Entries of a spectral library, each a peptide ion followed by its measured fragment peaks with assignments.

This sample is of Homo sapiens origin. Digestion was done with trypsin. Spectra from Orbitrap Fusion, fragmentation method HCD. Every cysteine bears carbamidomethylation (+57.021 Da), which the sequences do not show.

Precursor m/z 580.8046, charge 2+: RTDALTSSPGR
129.103 5
129.765 2
136.076 7
143.171 2
143.372 2
152.928 2
156.583 2
158.092 3 y(1)-NH3
166.061 5
175.119 16 y(1)
209.103 4
216.133 3
228.114 5
234.145 6
273.135 13
284.103 13
301.129 38
301.193 3
304.160 7
312.166 8 y(3)-NH3
322.149 5
329.191 3 y(3)
338.182 7
372.166 4
373.182 14 b(3)
397.210 9
423.702 3
425.421 2
433.202 3
435.232 3
490.722 4
499.731 34
503.246 3
532.274 5
558.792 6
563.289 4
563.745 7
565.807 3
571.797 8 prec-H2O++
572.293 35 prec-NH3++
604.308 3 y(6)
661.307 10
695.296 3
703.408 3
717.388 5 y(7)
788.421 18 y(8)
790.354 22
832.414 8 b(8)
840.467 4
861.394 100
903.443 4 y(9)
937.747 3
986.489 4 b(10)
998.463 4
1004.513 10 y(10)
1005.503 3
Probability correct: 99%

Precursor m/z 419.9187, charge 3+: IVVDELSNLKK
120.081 27
129.102 26 y(1)-H2O
130.085 9 y(1)-NH3
136.075 8
141.102 7
147.112 13 y(1)
149.023 7
169.096 11
169.133 6
171.149 13
173.426 4
175.119 15
183.149 10
185.165 27 a(2)
187.107 5
187.144 77
201.124 5
202.082 6
211.144 8
213.159 9 b(2)
215.102 11
215.139 29
217.081 8
217.136 7
223.156 7
232.140 4
242.151 6
242.185 5
245.077 10
251.151 5
260.197 8
275.206 9 y(2)
278.184 19
282.181 8
315.165 8
338.179 4
344.145 7
345.225 18
357.252 4
358.163 8
369.196 4
372.224 16
388.293 4 y(3)
436.232 5
458.309 19
468.283 5
485.306 5 y(4)-NH3
502.337 5 y(4)
555.361 69
559.232 4
572.344 4 y(5)-NH3
583.334 12
589.368 17 y(5)
599.294 5
609.370 6
626.399 100
672.319 6
702.452 12 y(6)
711.386 6
768.352 7
831.495 10 y(7)
832.488 6
929.503 5 y(8)-NH3
946.518 23 y(8)
Probability correct: 99%

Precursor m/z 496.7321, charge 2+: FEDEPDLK
120.072 8
120.081 100 F immonium
125.657 7
127.086 8
128.106 7
129.102 37 y(1)-H2O
130.086 17 y(1)-NH3
130.211 8
136.076 40
143.081 11
143.117 10
143.195 6
147.112 33 y(1)
148.048 16
148.057 23
148.080 14
152.980 6
155.118 9
167.093 15
173.128 85
175.119 28
182.079 7
197.127 8
198.987 8
200.138 15
201.122 26
213.087 17
249.123 38 a(2)
249.159 21
260.196 34 y(2)
277.119 10 b(2)
304.968 8
322.310 8
326.171 12 PDL internal
414.532 10
419.907 11
472.276 28 y(4)
493.775 11
531.322 10
583.311 11 y(5)-H2O
587.253 9
597.824 16
601.320 15 y(5)
606.333 41
716.348 26 y(6)
755.359 10
763.357 20
764.360 27
773.366 12
791.368 16
796.426 14
845.384 18 y(7)
880.410 12
Probability correct: 99%

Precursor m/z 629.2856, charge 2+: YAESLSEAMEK
120.080 15
124.122 7
129.102 57 y(1)-H2O
130.086 13 y(1)-NH3
136.076 100 Y immonium
141.704 7
141.982 9
145.507 8
147.113 21 y(1)
148.047 18
148.079 14
148.087 10
155.081 9
161.195 9
171.952 8
175.119 12
183.113 8
199.071 10
201.123 21
207.113 69 a(2)
211.141 10
215.137 11
218.149 12
227.889 9
235.107 42 b(2)
288.119 14 AES internal
288.203 17
404.769 11
455.195 17
460.240 10
478.232 28 y(4)
486.297 16
568.309 13
607.278 14 y(5)
620.828 13
647.336 10
652.366 25
670.378 28
690.346 13
694.302 44 y(6)
698.334 10
748.381 15
749.396 15
774.435 12
811.402 15
817.452 19
847.447 12
848.455 23
874.436 21
894.421 33 y(8)
895.440 22
910.377 17
1001.573 12
1023.473 49 y(9)
1094.516 19 y(10)
1095.513 30
Probability correct: 99%